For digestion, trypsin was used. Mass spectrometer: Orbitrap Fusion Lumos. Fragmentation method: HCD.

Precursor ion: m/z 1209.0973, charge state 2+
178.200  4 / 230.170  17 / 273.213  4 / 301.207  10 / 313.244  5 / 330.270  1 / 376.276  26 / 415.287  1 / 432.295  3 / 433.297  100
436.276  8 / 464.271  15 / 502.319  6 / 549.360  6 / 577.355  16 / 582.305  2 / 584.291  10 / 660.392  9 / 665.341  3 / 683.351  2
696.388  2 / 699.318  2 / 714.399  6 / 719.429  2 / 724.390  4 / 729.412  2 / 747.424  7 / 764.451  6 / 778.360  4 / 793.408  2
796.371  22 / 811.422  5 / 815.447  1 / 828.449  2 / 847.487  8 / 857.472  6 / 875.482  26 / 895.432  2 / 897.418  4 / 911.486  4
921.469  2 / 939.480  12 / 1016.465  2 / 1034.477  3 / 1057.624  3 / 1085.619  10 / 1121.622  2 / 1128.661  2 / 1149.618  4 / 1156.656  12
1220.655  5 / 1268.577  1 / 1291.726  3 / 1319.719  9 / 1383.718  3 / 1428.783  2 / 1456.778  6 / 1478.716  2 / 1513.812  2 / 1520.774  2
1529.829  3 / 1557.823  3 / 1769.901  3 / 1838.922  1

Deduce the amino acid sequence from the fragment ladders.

The precursor has m/z 1209.0973 and charge 2+, which gives a neutral mass of 2416.180 Da.

y ladder, starting at 19.018 for water plus a proton, read from the C-terminus:
y1 376.276: +357.258 = K(+229.16)
y2 433.297: +57.021 = G
y3 584.291: +150.994 = C(+47.98)
y4 699.318: +115.027 = D
y5 796.371: +97.053 = P
y6 897.418: +101.047 = T
y7 1034.477: +137.059 = H
y9 1268.577: +234.100 = possibly A + Y, or F + S, or H + P (order not shown)
y11 1478.716: +210.139 = possibly L/I + P (order not shown)
Step from the final y ion to the whole peptide (MH+): 938.47 = a gap that this step does not resolve

b ions in order from the N-terminus, measured from a proton (1.007):
b1 301.207: +300.200 = A with the terminal +229.16
b2 464.271: +163.064 = Y
b3 577.355: +113.084 = L/I
b4 724.390: +147.035 = M(+15.99)
b5 811.422: +87.032 = S
b6 939.480: +128.058 = Q
b8 1149.618: +210.138 = possibly L/I + P (order not shown)
b9 1220.655: +71.037 = A
b10 1383.718: +163.063 = Y
b11 1520.774: +137.056 = H

Combined: (+229.16)-AYLM(+15.99)SQ[210.138]AYHTPDC(+47.98)GK(+229.16). These steps give only the mass of each gap. L stands for leucine or isoleucine, which have the same mass.

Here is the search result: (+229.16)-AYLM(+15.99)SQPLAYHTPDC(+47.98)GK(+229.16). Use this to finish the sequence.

- PL: calculated 210.137, observed 210.138
Peptide mass: 2416.181 Da (calculated).

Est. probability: 0.90
Explained peaks: cleaved tag at 230.17 | a1 at 273.21 | b1 at 301.21 | y1 at 376.28 | y2-H2O at 415.29 | y2 at 433.30 | a2 at 436.28 | b2 at 464.27 | a3 at 549.36 | b3 at 577.36 | int PLAYH at 582.31 | y3 at 584.29 | b4-CH4SO at 660.39 | int PLAYHT at 683.35 | y4 at 699.32 | b4 at 724.39 | b5-CH4SO at 747.42 | y5-H2O at 778.36 | b5-H2O at 793.41 | y5 at 796.37 | b5 at 811.42 | b6-CH4SO at 875.48 | y6 at 897.42 | a6 at 911.49 | b6-H2O at 921.47 | b6 at 939.48 | y7-H2O at 1016.47 | y7 at 1034.48 | b8-CH4SO at 1085.62 | a8 at 1121.62 | b8 at 1149.62 | b9-CH4SO at 1156.66 | b9 at 1220.66 | y9 at 1268.58 | b10-CH4SO at 1319.72 | b10 at 1383.72 | b11-CH4SO at 1456.78 | y11 at 1478.72 | b11 at 1520.77 | b12-CH4SO at 1557.82 | b14-CH4SO at 1769.90